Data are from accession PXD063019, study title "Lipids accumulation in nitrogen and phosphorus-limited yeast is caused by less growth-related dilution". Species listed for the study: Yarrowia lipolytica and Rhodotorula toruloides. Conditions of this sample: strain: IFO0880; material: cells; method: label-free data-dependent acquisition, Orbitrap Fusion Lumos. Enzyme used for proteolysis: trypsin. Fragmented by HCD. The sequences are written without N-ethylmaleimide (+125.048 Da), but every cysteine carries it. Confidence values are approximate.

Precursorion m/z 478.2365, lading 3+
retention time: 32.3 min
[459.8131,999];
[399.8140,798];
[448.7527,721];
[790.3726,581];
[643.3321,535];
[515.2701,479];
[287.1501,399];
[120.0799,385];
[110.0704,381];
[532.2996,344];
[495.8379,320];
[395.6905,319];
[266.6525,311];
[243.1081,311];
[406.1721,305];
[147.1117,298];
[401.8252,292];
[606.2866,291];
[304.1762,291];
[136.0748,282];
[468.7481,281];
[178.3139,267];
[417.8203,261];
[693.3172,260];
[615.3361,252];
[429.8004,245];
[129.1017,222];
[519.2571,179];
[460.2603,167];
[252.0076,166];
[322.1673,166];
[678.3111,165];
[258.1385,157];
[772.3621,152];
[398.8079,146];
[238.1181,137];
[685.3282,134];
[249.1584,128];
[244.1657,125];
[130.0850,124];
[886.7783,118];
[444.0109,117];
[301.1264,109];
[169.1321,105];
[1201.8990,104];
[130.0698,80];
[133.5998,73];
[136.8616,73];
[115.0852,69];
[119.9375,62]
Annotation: 243.1081 = y2; 406.1721 = y3; 519.2571 = y4; 606.2866 = y5; 693.3172 = y6; 790.3726 = y7; 395.6905 = y7++; 304.1762 = b2; 515.2701 = b4; 258.1385 = b4++; 643.3321 = b5; 322.1673 = b5++; 772.3621 = y7-H2O; 287.1501 = b2-NH3; 615.3361 = a5; 301.1264 = int YH; 685.3282 = int PSSIYH; 110.0704 = immonium H; 120.0799 = immonium F; 136.0748 = immonium Y
Candidate: FRPNQPSSIYHS
Confidence: 99%
Close rivals: n/a
Modifications: none; Molecular formula: C64H93N19O19; Calculated mass: 1431.6895 Da; Precursor error: -1.3 ppm; Intensity explained: 45%; Bonds covered: 8 of 11; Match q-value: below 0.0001; Neutral mass: 1431.688 Da; Termini: one end was not made by the enzyme; Residues whose order the peaks leave open: F1-R2, P3-N4, H11-S12